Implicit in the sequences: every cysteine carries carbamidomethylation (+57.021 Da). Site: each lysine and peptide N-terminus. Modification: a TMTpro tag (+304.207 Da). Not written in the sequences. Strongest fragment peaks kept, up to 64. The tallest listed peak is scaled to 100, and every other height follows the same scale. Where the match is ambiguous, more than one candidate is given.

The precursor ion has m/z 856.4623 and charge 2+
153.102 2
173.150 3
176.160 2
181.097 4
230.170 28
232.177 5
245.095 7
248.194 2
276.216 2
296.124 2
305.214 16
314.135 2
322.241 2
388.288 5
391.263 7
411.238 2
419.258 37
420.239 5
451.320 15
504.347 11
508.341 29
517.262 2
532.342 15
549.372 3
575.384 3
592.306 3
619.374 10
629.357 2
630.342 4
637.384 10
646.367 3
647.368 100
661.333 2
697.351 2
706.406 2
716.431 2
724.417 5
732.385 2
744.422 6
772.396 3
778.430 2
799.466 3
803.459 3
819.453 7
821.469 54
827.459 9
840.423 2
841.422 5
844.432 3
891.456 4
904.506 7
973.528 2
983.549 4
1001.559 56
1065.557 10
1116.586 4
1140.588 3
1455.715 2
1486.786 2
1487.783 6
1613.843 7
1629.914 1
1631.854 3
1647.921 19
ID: NLDPM[Oxidation]PSEGK
Conf.: secure, 99%
Modified residues: oxidation on M5
Theoretical neutral mass: 1710.9108 Da
Matched intensity: 74%
Backbone bonds with an ion: 9 of 9
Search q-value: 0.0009
Source protein: Glucose-6-phosphate exchanger SLC37A4 (SLC37A4, O43826)
Residues: 198-207
Species: Homo sapiens
What each peak is:
647.368,b3
1001.559,y7-CH4SO
821.469,y5
419.258,b1
508.341,y2
305.214,tag ion
451.320,y1
532.342,b2
504.347,a2
637.384,y3
619.374,a3
1065.557,y7
827.459,b5-CH4SO
245.095,internal-PM[Oxidation]
391.263,a1
904.506,y6-CH4SO
744.422,b4
724.417,y4
1116.586,y8-CH4SO
630.342,b3-NH3
891.456,b5
803.459,y5-H2O
1140.588,b8-CH4SO
296.124,internal-PSE-H2O
706.406,y4-H2O
314.135,internal-PSE
716.431,a4
411.238,y5^2+
629.357,b3-H2O

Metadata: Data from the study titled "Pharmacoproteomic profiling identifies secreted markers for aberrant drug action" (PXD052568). Organism: Homo sapiens. Conditions of this sample: strain: HepaRG. The proteins had been digested by trypsin.